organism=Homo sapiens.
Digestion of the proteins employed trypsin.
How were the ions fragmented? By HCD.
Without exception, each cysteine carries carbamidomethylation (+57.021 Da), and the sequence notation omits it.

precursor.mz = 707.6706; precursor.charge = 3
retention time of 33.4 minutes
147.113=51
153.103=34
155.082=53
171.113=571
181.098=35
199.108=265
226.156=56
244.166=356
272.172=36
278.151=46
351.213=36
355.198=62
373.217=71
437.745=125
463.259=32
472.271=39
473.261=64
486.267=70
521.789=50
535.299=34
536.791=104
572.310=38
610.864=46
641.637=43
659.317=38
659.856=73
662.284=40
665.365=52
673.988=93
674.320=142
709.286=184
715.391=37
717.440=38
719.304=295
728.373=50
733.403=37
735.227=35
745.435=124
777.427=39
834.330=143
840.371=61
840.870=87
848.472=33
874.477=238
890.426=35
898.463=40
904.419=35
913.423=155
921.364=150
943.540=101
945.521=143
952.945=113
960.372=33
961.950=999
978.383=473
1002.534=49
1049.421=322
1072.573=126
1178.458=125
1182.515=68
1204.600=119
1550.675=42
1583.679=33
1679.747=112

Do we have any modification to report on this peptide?
None to report.

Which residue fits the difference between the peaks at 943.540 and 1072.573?
The two peaks differ by 129.033; this matches glutamate (E), residue mass 129.043.

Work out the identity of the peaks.
m/z 147.113: y(1) +K
m/z 244.166: y(2) +P
m/z 662.284: y(5) +CEE
m/z 719.304: y(6) +G
m/z 834.330: y(7) +D
m/z 921.364: y(8) +S
m/z 978.383: y(9) +G
m/z 1049.421: y(10) +A
m/z 1178.458: y(11) +E
m/z 913.423: y(17)(2+)
m/z 961.950: y(18)(2+) +P
m/z 641.637: y(18)(3+)
m/z 673.988: y(19)(3+) +P
m/z 199.108: b(2) +TP
m/z 733.403: b(7)
m/z 943.540: b(9) +PL
m/z 472.271: b(9)(2+)
m/z 1072.573: b(10) +E
m/z 536.791: b(10)(2+)
m/z 572.310: b(11)(2+) +A
m/z 226.156: y(2)-H2O
m/z 355.198: y(3)-H2O
m/z 960.372: y(9)-H2O
m/z 904.419: y(17)-H2O(2+)
m/z 952.945: y(18)-H2O(2+)
m/z 181.098: b(2)-H2O
m/z 278.151: b(3)-H2O
m/z 715.391: b(7)-H2O
m/z 171.113: a(2)
m/z 351.213: int PPR
m/z 535.299: int PPRPS
m/z 674.320: y(19)(3+) iso1

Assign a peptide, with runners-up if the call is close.
TPPPRPSPLEAGSDGCEEPK
Reliability: near certain